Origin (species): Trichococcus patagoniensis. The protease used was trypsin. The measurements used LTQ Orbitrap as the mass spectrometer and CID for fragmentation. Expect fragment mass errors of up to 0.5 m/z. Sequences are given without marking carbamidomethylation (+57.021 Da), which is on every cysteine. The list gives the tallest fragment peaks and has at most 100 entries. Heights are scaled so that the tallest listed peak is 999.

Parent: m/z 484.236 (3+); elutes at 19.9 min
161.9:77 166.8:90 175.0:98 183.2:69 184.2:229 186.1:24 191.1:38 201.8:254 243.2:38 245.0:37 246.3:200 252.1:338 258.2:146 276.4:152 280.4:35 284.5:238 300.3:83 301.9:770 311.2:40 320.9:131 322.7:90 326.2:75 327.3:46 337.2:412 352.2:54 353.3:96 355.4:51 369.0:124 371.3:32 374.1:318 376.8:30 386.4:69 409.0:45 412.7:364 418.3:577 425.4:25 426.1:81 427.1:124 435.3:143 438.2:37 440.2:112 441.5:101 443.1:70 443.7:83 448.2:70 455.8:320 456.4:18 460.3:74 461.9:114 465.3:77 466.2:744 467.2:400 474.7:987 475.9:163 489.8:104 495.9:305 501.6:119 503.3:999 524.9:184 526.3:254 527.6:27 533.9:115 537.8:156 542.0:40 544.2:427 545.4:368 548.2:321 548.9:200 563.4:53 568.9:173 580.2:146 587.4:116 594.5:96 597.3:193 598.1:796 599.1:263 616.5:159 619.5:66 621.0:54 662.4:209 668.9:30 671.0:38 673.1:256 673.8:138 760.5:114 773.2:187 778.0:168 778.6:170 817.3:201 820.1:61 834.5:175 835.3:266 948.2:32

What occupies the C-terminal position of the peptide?
Residue: arginine (R).

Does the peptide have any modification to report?
None to report.

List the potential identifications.
ANTDAAAYGIEQAR
Posterior probability: 99%

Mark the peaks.
503.3 y4, 474.7 b10++, 418.3 b9++, 544.2 b6, 337.2 y6++, 252.1 y4++, 374.1 y3, 835.3 b9, 817.3 b9-H2O, 489.8 y9++, 175.0 y1, 186.1 b2